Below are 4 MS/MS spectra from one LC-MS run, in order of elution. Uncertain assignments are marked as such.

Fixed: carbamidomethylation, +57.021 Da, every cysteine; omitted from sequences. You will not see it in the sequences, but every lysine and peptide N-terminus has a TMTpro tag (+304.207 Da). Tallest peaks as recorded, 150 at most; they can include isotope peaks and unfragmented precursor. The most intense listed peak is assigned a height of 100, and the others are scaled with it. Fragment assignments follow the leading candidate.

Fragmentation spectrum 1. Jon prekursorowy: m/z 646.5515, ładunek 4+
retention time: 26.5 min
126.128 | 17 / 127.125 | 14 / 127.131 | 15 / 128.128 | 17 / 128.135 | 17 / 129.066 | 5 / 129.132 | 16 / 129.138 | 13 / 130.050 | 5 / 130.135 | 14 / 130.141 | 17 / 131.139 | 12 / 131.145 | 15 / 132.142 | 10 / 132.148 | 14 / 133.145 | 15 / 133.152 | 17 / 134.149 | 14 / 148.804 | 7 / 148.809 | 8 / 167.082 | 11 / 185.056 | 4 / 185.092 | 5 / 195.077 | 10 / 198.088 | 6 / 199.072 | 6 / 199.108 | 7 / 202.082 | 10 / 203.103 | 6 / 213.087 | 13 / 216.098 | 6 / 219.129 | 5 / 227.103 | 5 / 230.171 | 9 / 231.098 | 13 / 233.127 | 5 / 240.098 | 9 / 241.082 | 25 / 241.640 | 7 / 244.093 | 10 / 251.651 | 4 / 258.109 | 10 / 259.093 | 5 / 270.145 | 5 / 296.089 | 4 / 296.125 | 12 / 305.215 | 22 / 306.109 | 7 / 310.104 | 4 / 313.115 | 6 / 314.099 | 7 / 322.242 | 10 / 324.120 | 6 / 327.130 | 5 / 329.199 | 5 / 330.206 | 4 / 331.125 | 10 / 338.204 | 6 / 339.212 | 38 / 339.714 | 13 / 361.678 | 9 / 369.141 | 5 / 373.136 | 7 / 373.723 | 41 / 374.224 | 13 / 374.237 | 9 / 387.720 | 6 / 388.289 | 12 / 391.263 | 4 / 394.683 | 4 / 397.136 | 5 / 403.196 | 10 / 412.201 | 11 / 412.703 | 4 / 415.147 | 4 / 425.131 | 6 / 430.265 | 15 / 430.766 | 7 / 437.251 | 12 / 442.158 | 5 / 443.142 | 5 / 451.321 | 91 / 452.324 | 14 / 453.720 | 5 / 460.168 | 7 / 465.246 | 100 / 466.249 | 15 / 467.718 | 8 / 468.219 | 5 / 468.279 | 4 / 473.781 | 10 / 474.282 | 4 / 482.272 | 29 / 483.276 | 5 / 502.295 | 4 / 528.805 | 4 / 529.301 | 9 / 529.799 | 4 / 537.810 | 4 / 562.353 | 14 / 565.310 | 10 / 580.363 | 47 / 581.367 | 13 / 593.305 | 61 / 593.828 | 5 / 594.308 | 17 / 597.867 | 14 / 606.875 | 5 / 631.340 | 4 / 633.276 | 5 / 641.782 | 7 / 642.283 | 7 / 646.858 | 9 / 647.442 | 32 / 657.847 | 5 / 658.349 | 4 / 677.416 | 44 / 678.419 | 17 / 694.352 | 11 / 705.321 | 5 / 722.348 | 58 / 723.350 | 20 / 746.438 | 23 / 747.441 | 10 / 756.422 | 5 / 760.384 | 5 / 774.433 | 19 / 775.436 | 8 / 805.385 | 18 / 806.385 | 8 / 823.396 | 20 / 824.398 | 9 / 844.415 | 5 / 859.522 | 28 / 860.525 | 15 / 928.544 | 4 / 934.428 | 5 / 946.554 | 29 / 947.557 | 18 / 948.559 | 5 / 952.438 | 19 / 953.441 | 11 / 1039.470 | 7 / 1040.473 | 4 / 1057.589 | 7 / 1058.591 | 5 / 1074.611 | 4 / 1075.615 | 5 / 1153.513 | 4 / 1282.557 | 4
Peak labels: 465.25 = b1; 451.32 = y1; 593.31 = b2; 722.35 = b3; 580.36 = y2; 677.42 = y3; 373.72 = y4-H3PO4^2; 339.21 = y3^2; 946.55 = y6-H3PO4; 859.52 = y5-H3PO4; 241.08 = internal EE-H2O; 746.44 = y4-H3PO4; 305.22 = intact tag; 723.35 = b3 iso1; 823.40 = b4; 952.44 = b5; 947.56 = y6-H3PO4 iso1; 805.39 = b4-H2O; 133.15 = reporter; 128.14 = reporter; 128.13 = reporter; 594.31 = b2 iso1; 678.42 = y3 iso1; 126.13 = reporter; 130.14 = reporter; 129.13 = reporter; 133.15 = reporter; 466.25 = b1 iso1; 127.13 = reporter; 131.15 = reporter; 860.53 = y5-H3PO4 iso1; 430.27 = y5-H3PO4^2; 134.15 = reporter; 452.32 = y1 iso1; 562.35 = y2-H2O; 130.14 = reporter; 132.15 = reporter; 127.13 = reporter; 339.71 = y3^2 iso1; 581.37 = y2 iso1; 129.14 = reporter; 213.09 = internal ET-H2O; 231.10 = internal ET; 374.22 = y4-H3PO4^2 iso1; 131.14 = reporter; 437.25 = a1; 694.35 = a3; 953.44 = b5 iso1; 331.13 = internal ESN; 258.11 = internal QE; 244.09 = internal NE; 565.31 = a2; 473.78 = y6-H3PO4^2; 747.44 = y4-H3PO4 iso1; 202.08 = internal SN; 132.14 = reporter; 824.40 = b4 iso1; 240.10 = internal QE-H2O; 806.39 = b4-H2O iso1; 1039.47 = b6; 460.17 = internal ESNE; 373.14 = internal NEE; 430.77 = y5-H3PO4^2 iso1; 199.11 = internal PE-CO; 198.09 = internal QS-H2O; 216.10 = internal QS; 203.10 = internal ET-CO; 313.12 = internal ESN-H2O; 259.09 = internal EE; 227.10 = internal PE; 934.43 = b5-H2O; 705.32 = b3-NH3; 844.42 = y4; 1075.62 = y7-H3PO4 iso1; 948.56 = y6-H3PO4 iso2; 1153.51 = b7; 1074.61 = y7-H3PO4; 474.28 = y6-H3PO4^2 iso1; 537.81 = y7-H3PO4^2; 1282.56 = b8; 330.21 = y3-H2O^2; 1040.47 = b6 iso1
Peptide matches:
1. CQETESNEEQSIS[Phospho]PEK (very strong, 99%)
Theoretical neutral mass: 2582.1704 Da
Intensity explained: 74%

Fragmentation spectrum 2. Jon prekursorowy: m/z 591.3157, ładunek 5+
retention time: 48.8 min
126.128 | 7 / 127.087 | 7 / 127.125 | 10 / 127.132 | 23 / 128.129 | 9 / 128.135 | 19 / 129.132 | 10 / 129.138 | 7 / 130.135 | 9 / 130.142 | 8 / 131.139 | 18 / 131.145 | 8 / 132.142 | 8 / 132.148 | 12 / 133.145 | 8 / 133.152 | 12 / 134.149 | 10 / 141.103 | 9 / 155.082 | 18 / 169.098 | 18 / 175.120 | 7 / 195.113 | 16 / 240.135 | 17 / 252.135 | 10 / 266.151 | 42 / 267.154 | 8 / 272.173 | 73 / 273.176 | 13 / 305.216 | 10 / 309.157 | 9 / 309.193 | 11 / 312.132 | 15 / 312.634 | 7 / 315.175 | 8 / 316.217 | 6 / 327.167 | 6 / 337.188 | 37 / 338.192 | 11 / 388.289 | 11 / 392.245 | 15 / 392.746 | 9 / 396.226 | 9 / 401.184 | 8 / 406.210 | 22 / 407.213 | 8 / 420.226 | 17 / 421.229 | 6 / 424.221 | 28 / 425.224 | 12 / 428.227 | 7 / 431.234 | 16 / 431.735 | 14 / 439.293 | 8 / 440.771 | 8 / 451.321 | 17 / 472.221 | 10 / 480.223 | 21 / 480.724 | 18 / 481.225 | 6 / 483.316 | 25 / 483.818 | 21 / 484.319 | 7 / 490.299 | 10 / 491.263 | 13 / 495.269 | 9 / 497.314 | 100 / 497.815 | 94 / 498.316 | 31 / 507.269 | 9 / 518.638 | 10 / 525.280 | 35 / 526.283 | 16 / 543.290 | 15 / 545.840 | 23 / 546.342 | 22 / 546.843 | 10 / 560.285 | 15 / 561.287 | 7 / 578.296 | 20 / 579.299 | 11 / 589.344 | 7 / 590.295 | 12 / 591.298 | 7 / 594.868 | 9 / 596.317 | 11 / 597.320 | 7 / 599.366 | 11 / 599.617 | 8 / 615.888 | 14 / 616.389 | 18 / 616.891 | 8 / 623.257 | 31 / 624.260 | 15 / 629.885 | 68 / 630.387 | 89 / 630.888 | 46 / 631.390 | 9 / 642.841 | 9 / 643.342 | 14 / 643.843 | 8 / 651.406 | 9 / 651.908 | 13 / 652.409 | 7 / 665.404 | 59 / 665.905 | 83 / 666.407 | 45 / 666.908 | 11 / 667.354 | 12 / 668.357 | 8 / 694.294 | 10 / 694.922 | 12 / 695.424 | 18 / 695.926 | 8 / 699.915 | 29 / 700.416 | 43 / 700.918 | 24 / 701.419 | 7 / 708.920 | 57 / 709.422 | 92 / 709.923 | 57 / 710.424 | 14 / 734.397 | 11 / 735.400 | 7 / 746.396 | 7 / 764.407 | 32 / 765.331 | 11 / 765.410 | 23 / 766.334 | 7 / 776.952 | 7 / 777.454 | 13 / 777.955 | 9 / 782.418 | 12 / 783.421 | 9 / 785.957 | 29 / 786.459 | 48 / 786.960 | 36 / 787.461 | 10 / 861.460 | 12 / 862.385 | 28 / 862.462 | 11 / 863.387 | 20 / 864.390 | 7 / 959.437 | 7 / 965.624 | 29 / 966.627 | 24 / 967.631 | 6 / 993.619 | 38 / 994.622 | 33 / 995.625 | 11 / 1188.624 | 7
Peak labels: 497.31 = b7^2; 497.82 = b7^2 iso1; 709.42 = b12^2 iso1; 630.39 = b10^2 iso1; 665.91 = b11^2 iso1; 272.17 = y2; 629.89 = b10^2; 665.40 = b11^2; 709.92 = b12^2 iso2; 708.92 = b12^2; 786.46 = b14^2 iso1; 630.89 = b10^2 iso2; 666.41 = b11^2 iso2; 700.42 = b12-H2O^2 iso1; 266.15 = internal APP; 993.62 = b7; 337.19 = internal PPAA; 786.96 = b14^2 iso2; 525.28 = y5-H3PO4; 994.62 = b7 iso1; 764.41 = y8-H3PO4; 498.32 = b7^2 iso2; 623.26 = y5; 699.92 = b12-H2O^2; 965.62 = a7; 785.96 = b14^2; 424.22 = internal PPAAS; 862.39 = y8; 966.63 = a7 iso1; 700.92 = b12-H2O^2 iso2; 545.84 = b8^2; 765.41 = y8-H3PO4 iso1; 127.13 = reporter; 546.34 = b8^2 iso1; 480.22 = y9^2; 863.39 = y8 iso1; 128.14 = reporter; 169.10 = internal AP; 155.08 = internal PG; 131.14 = reporter; 480.72 = y9^2 iso1; 240.14 = internal PAA; 420.23 = internal PGPPA; 195.11 = internal PP; 431.23 = y9-H3PO4^2; 526.28 = y5-H3PO4 iso1; 312.13 = y5^2; 624.26 = y5 iso1; 392.25 = b5^2; 431.74 = y9-H3PO4^2 iso1; 710.42 = b12^2 iso3; 643.34 = y14-H3PO4^2 iso1; 273.18 = y2 iso1; 777.45 = b14-H2O^2 iso1; 491.26 = internal PGPPAA; 132.15 = reporter; 133.15 = reporter; 667.35 = y7-H3PO4; 861.46 = y9-H3PO4; 425.22 = internal PPAAS iso1; 338.19 = internal PPAA iso1; 995.63 = b7 iso2; 666.91 = b11^2 iso3; 596.32 = y6-H3PO4; 765.33 = y7; 862.46 = y9-H3PO4 iso1; 305.22 = intact tag; 787.46 = b14^2 iso3; 546.84 = b8^2 iso2; 127.13 = reporter; 129.13 = reporter; 134.15 = reporter; 252.14 = internal PPG; 694.29 = y6; 128.13 = reporter; 130.14 = reporter; 631.39 = b10^2 iso3; 777.96 = b14-H2O^2 iso2; 392.75 = b5^2 iso1; 642.84 = y14-H3PO4^2; 141.10 = internal AP-CO; 132.14 = reporter; 643.84 = y14-H3PO4^2 iso2; 668.36 = y7-H3PO4 iso1; 133.15 = reporter; 130.14 = reporter; 131.15 = reporter; 267.15 = internal APP iso1; 440.77 = b6^2; 127.09 = internal PG-CO; 129.14 = reporter; 959.44 = y9; 701.42 = b12-H2O^2 iso3; 312.63 = y5^2 iso1; 428.23 = y4-H3PO4; 864.39 = y8 iso2; 175.12 = y1; 776.95 = b14-H2O^2; 126.13 = reporter; 597.32 = y6-H3PO4 iso1; 766.33 = y7 iso1; 481.23 = y9^2 iso2; 967.63 = a7 iso2; 327.17 = internal PAAS; 421.23 = internal PGPPA iso1
Peptide matches:
1. RAPPGPLPPAASPGPPAASPPAAPSS[Phospho]PR (strong, 90%)
2. RAPPGPLPPAASPGPPAASPPAAPS[Phospho]SPR (very weak, 10%)
Theoretical neutral mass: 2951.5343 Da
Intensity explained: 82%

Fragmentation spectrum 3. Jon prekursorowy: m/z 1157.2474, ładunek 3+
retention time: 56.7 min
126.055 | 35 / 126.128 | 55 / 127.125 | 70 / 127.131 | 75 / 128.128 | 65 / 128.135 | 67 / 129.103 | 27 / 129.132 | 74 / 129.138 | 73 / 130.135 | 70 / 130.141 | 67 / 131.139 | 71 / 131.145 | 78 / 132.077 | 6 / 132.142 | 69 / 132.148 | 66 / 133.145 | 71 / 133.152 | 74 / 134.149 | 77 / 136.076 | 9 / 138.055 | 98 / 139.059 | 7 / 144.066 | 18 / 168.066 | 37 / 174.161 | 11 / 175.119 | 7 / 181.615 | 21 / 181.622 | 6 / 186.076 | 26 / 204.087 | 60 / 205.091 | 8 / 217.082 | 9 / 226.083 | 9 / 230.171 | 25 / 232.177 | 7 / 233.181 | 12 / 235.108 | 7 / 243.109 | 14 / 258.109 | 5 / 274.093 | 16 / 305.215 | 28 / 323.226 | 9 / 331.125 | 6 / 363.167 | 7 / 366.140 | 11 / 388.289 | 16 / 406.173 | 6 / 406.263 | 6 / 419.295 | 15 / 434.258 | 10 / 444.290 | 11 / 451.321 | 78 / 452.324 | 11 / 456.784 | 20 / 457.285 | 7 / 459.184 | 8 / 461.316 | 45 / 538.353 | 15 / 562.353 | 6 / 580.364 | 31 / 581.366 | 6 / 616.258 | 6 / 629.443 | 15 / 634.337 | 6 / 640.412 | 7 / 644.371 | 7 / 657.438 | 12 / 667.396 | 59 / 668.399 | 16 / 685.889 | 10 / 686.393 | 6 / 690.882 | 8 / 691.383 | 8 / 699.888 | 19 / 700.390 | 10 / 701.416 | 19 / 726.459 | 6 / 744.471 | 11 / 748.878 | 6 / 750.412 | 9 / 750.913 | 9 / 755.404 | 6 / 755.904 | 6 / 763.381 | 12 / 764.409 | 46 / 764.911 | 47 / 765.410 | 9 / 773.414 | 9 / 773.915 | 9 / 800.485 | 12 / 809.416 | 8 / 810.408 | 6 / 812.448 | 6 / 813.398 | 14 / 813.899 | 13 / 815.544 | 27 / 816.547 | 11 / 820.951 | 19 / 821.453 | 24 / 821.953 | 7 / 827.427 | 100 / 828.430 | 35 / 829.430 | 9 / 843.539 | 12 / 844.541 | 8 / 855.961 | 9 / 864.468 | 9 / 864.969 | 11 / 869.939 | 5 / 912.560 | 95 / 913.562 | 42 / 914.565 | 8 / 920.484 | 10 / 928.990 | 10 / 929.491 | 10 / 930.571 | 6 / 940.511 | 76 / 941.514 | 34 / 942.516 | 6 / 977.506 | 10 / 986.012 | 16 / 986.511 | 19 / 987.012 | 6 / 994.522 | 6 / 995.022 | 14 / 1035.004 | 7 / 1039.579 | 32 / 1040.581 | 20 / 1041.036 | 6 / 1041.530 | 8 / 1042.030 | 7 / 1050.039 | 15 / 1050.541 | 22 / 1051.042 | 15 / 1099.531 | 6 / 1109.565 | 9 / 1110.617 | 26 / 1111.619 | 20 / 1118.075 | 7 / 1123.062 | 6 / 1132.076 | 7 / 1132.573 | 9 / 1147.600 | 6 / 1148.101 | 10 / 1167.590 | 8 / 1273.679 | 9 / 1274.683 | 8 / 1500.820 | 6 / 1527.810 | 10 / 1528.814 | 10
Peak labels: 827.43 = y4; 912.56 = b6-H3PO4; 131.15 = reporter; 451.32 = y1; 134.15 = reporter; 940.51 = y5; 127.13 = reporter; 129.13 = reporter; 133.15 = reporter; 129.14 = reporter; 131.14 = reporter; 133.15 = reporter; 127.13 = reporter; 130.14 = reporter; 132.14 = reporter; 128.14 = reporter; 130.14 = reporter; 132.15 = reporter; 128.13 = reporter; 667.40 = y3; 126.13 = reporter; 764.91 = b12-H3PO4^2 iso1; 764.41 = b12-H3PO4^2; 461.32 = b1; 913.56 = b6-H3PO4 iso1; 828.43 = y4 iso1; 941.51 = y5 iso1; 1039.58 = y6; 580.36 = y2; 305.22 = intact tag; 815.54 = a5; 1110.62 = y7; 821.45 = b13-H3PO4^2 iso1; 1050.54 = b17-H3PO4^2 iso1; 456.78 = b6-H3PO4^2; 1111.62 = y7 iso1; 1040.58 = y6 iso1; 820.95 = b13-H3PO4^2; 699.89 = b11-H3PO4^2; 986.51 = b16-H3PO4^2 iso1; 668.40 = y3 iso1; 986.01 = b16-H3PO4^2; 1050.04 = b17-H3PO4^2; 629.44 = a3; 1051.04 = b17-H3PO4^2 iso2; 243.11 = internal NQ; 813.40 = b12^2; 813.90 = b12^2 iso1; 843.54 = b5; 657.44 = b3; 744.47 = b4; 816.55 = a5 iso1; 452.32 = y1 iso1; 864.97 = b14-H3PO4^2 iso1; 700.39 = b11-H3PO4^2 iso1; 928.99 = b15-H3PO4^2; 1527.81 = b12-H3PO4; 929.49 = b15-H3PO4^2 iso1; 1528.81 = b12-H3PO4 iso1; 765.41 = b12-H3PO4^2 iso2; 829.43 = y4 iso2; 1273.68 = y8; 217.08 = internal SE; 864.47 = b14-H3PO4^2; 136.08 = Imm-Y; 914.57 = b6-H3PO4 iso2; 844.54 = b5 iso1; 1274.68 = y8 iso1; 459.18 = internal SENQ; 809.42 = y4-H2O; 235.11 = internal YA; 457.29 = b6-H3PO4^2 iso1; 821.95 = b13-H3PO4^2 iso2; 1035.00 = b16^2; 363.17 = internal QYA; 640.41 = b3-NH3; 942.52 = y5 iso2; 581.37 = y2 iso1; 987.01 = b16-H3PO4^2 iso2; 562.35 = y2-H2O; 616.26 = internal PSSSQE; 406.17 = internal NQY; 810.41 = y4-NH3; 748.88 = b11^2; 726.46 = b4-H2O; 331.13 = internal SEN; 258.11 = internal QE; 869.94 = b13^2
Peptide matches:
1. RPVSVS[Phospho]PSSSQEISENQYAVICSEK (moderate, 80%)
2. RPVSVSPSSS[Phospho]QEISENQYAVICSEK (very weak, 5%)
3. RPVSVSPSS[Phospho]SQEISENQYAVICSEK (very weak, 5%)

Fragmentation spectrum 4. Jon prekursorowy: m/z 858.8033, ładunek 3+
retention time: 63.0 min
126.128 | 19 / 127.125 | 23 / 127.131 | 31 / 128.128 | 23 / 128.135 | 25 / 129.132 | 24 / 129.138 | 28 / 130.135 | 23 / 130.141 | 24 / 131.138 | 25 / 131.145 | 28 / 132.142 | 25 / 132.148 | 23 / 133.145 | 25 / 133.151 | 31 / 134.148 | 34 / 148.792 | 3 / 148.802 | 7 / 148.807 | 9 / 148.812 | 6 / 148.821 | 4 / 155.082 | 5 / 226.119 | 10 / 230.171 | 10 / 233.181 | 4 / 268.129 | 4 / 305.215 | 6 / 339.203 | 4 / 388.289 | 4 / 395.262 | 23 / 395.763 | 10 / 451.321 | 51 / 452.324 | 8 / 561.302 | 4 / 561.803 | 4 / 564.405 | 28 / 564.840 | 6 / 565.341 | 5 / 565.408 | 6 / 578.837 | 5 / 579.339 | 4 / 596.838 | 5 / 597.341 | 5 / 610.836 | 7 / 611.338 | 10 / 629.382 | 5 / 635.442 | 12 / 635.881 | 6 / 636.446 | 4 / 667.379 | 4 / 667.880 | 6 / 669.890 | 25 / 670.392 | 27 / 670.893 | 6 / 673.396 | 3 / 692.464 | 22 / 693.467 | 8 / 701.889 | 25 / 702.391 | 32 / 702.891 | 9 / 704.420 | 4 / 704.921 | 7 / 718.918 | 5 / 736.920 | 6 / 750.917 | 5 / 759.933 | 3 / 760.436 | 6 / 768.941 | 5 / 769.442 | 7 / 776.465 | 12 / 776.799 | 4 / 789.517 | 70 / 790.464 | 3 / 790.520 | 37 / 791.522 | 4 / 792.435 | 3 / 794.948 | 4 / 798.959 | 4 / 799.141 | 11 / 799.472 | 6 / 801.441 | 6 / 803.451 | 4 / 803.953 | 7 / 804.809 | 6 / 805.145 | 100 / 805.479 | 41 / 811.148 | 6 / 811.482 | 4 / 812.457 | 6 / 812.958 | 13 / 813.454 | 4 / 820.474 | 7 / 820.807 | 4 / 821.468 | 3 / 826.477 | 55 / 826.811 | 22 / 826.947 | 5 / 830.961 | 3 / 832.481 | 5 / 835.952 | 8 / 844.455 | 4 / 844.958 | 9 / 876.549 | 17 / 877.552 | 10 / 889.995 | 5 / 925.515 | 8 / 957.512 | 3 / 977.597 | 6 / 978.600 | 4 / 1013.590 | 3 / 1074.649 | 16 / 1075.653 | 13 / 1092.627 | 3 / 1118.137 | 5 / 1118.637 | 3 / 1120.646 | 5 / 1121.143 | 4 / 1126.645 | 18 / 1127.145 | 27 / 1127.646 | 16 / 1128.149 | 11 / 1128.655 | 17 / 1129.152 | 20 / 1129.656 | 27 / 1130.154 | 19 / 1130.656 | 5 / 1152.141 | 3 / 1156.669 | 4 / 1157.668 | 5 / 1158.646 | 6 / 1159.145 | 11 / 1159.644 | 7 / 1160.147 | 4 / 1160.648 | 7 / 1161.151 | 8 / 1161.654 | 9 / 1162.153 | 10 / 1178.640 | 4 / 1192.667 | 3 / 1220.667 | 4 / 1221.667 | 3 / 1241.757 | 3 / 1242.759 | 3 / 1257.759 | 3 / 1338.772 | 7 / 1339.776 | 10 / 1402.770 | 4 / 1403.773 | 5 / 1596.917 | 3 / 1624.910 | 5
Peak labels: 789.52 = y5; 451.32 = y1; 790.52 = y5 iso1; 134.15 = reporter; 702.39 = b10-H3PO4^2 iso1; 133.15 = reporter; 127.13 = reporter; 129.14 = reporter; 131.15 = reporter; 564.41 = y2; 131.14 = reporter; 133.15 = reporter; 128.14 = reporter; 132.14 = reporter; 701.89 = b10-H3PO4^2; 130.14 = reporter; 129.13 = reporter; 128.13 = reporter; 132.15 = reporter; 130.14 = reporter; 127.13 = reporter; 395.26 = y5^2; 692.46 = y4; 126.13 = reporter; 876.55 = y6; 1074.65 = y8; 1075.65 = y8 iso1; 635.44 = y3; 226.12 = internal PGA; 395.76 = y5^2 iso1; 877.55 = y6 iso1; 611.34 = b8^2 iso1; 702.89 = b10-H3PO4^2 iso2; 452.32 = y1 iso1; 693.47 = y4 iso1; 610.84 = b8^2; 305.22 = intact tag; 565.41 = y2 iso1; 977.60 = y7; 667.88 = b9^2 iso1; 1403.77 = b10-H3PO4 iso1; 1157.67 = b8-CH4SO iso1; 561.30 = b7^2; 667.38 = b9^2; 636.45 = y3 iso1; 1402.77 = b10-H3PO4; 1156.67 = b8-CH4SO; 561.80 = b7^2 iso1; 978.60 = y7 iso1; 791.52 = y5 iso2; 844.46 = b13-H3PO4^2; 339.20 = internal PGAL; 1220.67 = b8; 1221.67 = b8 iso1; 673.40 = b3-CH4SO; 1192.67 = a8
Peptide matches:
1. M[Oxidation]ERPSISVIS[Phospho]PTSPGALK (very strong, 99%)
Theoretical neutral mass: 2573.3785 Da
Intensity explained: 51%

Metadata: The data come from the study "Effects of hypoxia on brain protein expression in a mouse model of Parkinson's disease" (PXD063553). Origin (species): Mus musculus. The study tests whether chronic continuous hypoxia (11% oxygen) prevents neurodegeneration in a mouse Parkinson's disease model made by intrastriatal injection of alpha-synuclein preformed fibrils, with alpha-synuclein monomer as the control. Substantia nigra proteomes and phosphoproteomes from four groups (monomer or fibril injection, each under normoxia or hypoxia) were quantified by TMTpro multiplexing. Substantia nigra lysed in urea/SDS EPPS buffer, reduced, alkylated, SP3 cleanup, Lys-C/trypsin digestion, TMTpro labelling and pooling; Fe-NTA phosphopeptide enrichment, flow-through for total proteome with basic reversed-phase fractionation; Orbitrap Fusion Lumos/Eclipse LC-MS/MS. Sample details: strain: C57BL/6J; material: substantia nigra; extract: phosphopeptide enrichment (Fe-NTA); method: TMTpro multiplex, Orbitrap LC-MS/MS; mixed conditions: alpha-synuclein monomer or preformed fibril injection, normoxia (21% oxygen) or hypoxia (11% oxygen). The digest was prepared with trypsin. Peptide fragmentation: HCD.